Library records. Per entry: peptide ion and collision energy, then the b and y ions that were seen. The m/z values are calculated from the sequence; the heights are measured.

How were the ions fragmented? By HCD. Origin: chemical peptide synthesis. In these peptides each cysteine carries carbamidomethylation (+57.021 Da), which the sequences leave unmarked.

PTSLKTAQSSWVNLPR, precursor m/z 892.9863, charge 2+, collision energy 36
175.119, 13 "y1"
199.108, 14 "b2"
272.172, 23 "y2"
286.140, 33 "b3"
385.256, 3 "y3"
399.224, 10 "b4"
499.299, 10 "y4"
527.319, 12 "b5"
598.367, 11 "y5"
628.366, 3 "b6"
693.878, 3 "y12²⁺"
750.420, 3 "y13²⁺"
784.446, 11 "y6"
871.478, 22 "y7"
958.510, 44 "y8"
1086.569, 43 "y9"
1157.606, 54 "y10"
1258.654, 100 "y11"
1386.749, 23 "y12"

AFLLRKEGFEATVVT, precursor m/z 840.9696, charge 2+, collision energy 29
219.113, 80 "b2"
219.134, 30 "y2"
332.197, 60 "b3"
596.330, 20 "b10²⁺"
601.382, 30 "b5"
631.848, 40 "b11²⁺"
682.372, 80 "b12²⁺"
729.477, 10 "b6"
731.906, 100 "b13²⁺"
781.440, 30 "b14²⁺"
858.520, 30 "b7"
1062.609, 10 "b9"
1191.652, 20 "b10"
1262.689, 20 "b11"

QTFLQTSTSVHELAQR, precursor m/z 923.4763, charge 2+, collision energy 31
175.119, 21 "y1"
230.114, 35 "b2"
303.178, 5 "y2"
374.215, 20 "y3"
377.182, 21 "b3"
487.299, 24 "y4"
490.266, 15 "b4"
616.341, 13 "y5"
618.325, 4 "b5"
753.400, 45 "y6"
808.923, 7 "y14²⁺"
852.469, 15 "y7"
939.501, 28 "y8"
1040.548, 23 "y9"
1127.580, 47 "y10"
1228.628, 100 "y11"
1230.611, 6 "b11"
1356.687, 52 "y12"
1469.771, 21 "y13"

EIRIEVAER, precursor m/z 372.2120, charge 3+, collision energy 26
175.119, 21 "y1"
188.103, 4 "y3²⁺"
237.637, 3 "y4²⁺"
304.162, 22 "y2"
375.199, 100 "y3"
399.235, 3 "b3"
436.751, 17 "y7²⁺"
474.267, 41 "y4"
493.293, 7 "y8²⁺"
512.319, 2 "b4"
603.310, 7 "y5"
641.362, 8 "b5"

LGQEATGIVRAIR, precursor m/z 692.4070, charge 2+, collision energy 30
171.113, 4 "b2"
175.119, 100 "y1"
288.203, 3 "y2"
299.171, 23 "b3"
359.240, 11 "y3"
392.761, 4 "y7²⁺"
428.214, 12 "b4"
443.285, 4 "y8²⁺"
478.804, 61 "y9²⁺"
499.251, 5 "b5"
515.341, 3 "y4"
543.325, 13 "y10²⁺"
548.809, 4 "b11²⁺"
607.354, 14 "y11²⁺"
635.865, 29 "y12²⁺"
784.515, 9 "y7"
885.563, 11 "y8"
956.600, 15 "y9"
1025.574, 10 "b10"
1085.643, 5 "y10"
1096.611, 5 "b11"
1209.695, 45 "b12"

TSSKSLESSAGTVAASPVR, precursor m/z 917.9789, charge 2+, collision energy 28
175.119, 11 "y1"
371.240, 32 "y3"
404.214, 25 "b4"
458.272, 34 "y4"
491.246, 22 "b5"
529.309, 17 "y5"
600.346, 37 "y6"
604.330, 17 "b6"
699.415, 15 "y7"
733.373, 49 "b7"
780.423, 26 "y16²⁺"
800.462, 16 "y8"
820.405, 15 "b8"
823.939, 36 "y17²⁺"
857.484, 51 "y9"
867.455, 4 "y18²⁺"
907.437, 16 "b9"
928.521, 39 "y10"
978.474, 19 "b10"
1015.553, 40 "y11"
1035.495, 3 "b11"
1102.585, 100 "y12"
1136.543, 3 "b12"
1231.628, 73 "y13"
1235.611, 10 "b13"
1306.649, 3 "b14"
1344.712, 31 "y14"
1431.744, 51 "y15"
1464.718, 4 "b16"
1660.839, 4 "b18"

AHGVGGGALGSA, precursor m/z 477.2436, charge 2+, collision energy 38
177.087, 42 "y2"
209.103, 29 "b2"
234.108, 9 "y3"
266.125, 28 "b3"
268.632, 1 "b7²⁺"
304.151, 3 "b8²⁺"
347.193, 3 "y4"
365.193, 14 "b4"
422.215, 6 "b5"
479.236, 4 "b6"
536.258, 29 "b7"
589.294, 8 "y8"
607.295, 100 "b8"
720.379, 8 "b9"
777.400, 11 "b10"

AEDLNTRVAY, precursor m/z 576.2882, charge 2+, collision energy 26
182.081, 34 "y1"
201.087, 49 "b2"
253.118, 25 "y2"
316.114, 53 "b3"
352.187, 3 "y3"
400.698, 10 "b7²⁺"
429.198, 9 "b4"
450.233, 14 "b8²⁺"
476.248, 2 "y8²⁺"
485.751, 15 "b9²⁺"
508.288, 10 "y4"
540.770, 3 "y9²⁺"
543.241, 4 "b5"
609.336, 26 "y5"
644.289, 2 "b6"
723.378, 73 "y6"
800.390, 18 "b7"
836.462, 29 "y7"
899.458, 31 "b8"
951.489, 100 "y8"
970.495, 37 "b9"
1080.532, 3 "y9"

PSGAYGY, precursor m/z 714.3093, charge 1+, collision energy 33
182.081, 10 "y1"
185.092, 13 "b2"
239.103, 13 "y2"
242.114, 54 "b3"
313.151, 100 "b4"
402.166, 18 "y3"
476.214, 18 "b5"
533.235, 7 "b6"